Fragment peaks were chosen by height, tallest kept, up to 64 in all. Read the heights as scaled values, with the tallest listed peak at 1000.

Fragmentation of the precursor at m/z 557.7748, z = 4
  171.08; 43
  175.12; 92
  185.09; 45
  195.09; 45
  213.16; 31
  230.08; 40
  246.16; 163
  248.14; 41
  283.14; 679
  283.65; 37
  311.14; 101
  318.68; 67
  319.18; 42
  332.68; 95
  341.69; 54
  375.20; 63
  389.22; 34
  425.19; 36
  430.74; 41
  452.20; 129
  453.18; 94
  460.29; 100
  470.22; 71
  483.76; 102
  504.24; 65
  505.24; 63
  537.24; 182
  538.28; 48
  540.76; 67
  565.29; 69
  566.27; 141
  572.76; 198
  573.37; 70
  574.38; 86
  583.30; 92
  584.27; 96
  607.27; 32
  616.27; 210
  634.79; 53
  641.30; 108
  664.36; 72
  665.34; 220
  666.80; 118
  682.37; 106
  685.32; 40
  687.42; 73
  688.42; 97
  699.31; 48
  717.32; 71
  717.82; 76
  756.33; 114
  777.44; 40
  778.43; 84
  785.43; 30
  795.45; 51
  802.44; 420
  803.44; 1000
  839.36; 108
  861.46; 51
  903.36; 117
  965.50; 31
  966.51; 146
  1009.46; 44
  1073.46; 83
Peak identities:
- y1 +R, 175.12
- y2 +A, 246.16
- y3 +E, 375.20
- y4 +E, 504.24
- y5 +H, 641.30
- y6 +D, 756.33
- y7 +M[+15.9949], 903.36
- y9 +GI, 1073.46
- y9^2+, 537.24
- y10^2+ +A, 572.76
- y11^2+ +S, 616.27
- y12^2+ +T, 666.80
- y13^2+ +T, 717.32
- b4, 470.22
- b5 +I, 583.30
- b6 +V, 682.37
- b6^2+, 341.69
- b7 +L, 795.45
- b19^3+, 685.32
- y7-CH4SO, 839.36
- y9-CH4SO, 1009.46
- y9-CH4SO^2+, 505.24
- y10-CH4SO^2+, 540.76
- y11-CH4SO^2+, 584.27
- y11-H2O^2+, 607.27
- y12-CH4SO^2+, 634.79
- b4-H2O, 452.20
- b4-NH3, 453.18
- b5-H2O, 565.29
- b5-NH3, 566.27
- b5-H2O^2+, 283.14
- b6-H2O, 664.36
- b6-NH3, 665.34
- b6-H2O^2+, 332.68
- b7-H2O, 777.44
- b7-NH3, 778.43
- b7-H2O^2+, 389.22
- a2, 248.14
- internal GH, 195.09
- internal IV, 213.16
- y13^2+ isotope, 717.82
Candidate sequences:
* QFGHIVLTTSAGIM[+15.9949]DHEEAR (99%)
Formula: C95H150N28O32S
Theoretical neutral mass: 2227.0692 Da
Matched intensity: 61%
Backbone bonds with an ion: 15 of 19
Measured neutral mass: 2227.070 Da

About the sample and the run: Mycelia grown in YEPD, lysed in urea buffer, TCA/acetone precipitated, trypsin digested, high-pH reverse-phase fractionated, anti-lactyllysine immunoaffinity enriched; nanoLC C18 reversed-phase, Q Exactive Orbitrap data-dependent MS/MS. Conditions of this sample: organism: Botrytis cinerea; strain: B05.10; material: mycelium; genotype: wild type; medium: YEPD; extract: anti-lactyllysine enriched tryptic peptides. Protease for the digest: trypsin. Fragmentation: HCD; instrument: Q Exactive HF.